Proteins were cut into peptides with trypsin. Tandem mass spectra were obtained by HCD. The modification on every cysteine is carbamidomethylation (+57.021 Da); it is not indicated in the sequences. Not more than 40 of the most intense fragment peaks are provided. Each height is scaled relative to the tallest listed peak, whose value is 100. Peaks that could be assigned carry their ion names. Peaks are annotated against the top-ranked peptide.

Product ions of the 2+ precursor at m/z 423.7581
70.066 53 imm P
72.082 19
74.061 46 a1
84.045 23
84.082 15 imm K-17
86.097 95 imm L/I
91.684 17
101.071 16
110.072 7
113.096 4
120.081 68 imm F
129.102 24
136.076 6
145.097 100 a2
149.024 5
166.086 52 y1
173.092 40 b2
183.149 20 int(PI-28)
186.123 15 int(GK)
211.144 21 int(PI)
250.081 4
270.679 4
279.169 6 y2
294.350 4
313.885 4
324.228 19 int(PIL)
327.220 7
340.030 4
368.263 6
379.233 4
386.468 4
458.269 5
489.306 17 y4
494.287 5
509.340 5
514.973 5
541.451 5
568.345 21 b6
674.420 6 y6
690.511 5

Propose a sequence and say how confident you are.
TAGKPILF
Probability: 0.90

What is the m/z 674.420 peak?
Peak m/z 674.420 -> y6: the last 6 residues (GKPILF), charge 1+.

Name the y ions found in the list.
y1, y2, y4 and y6.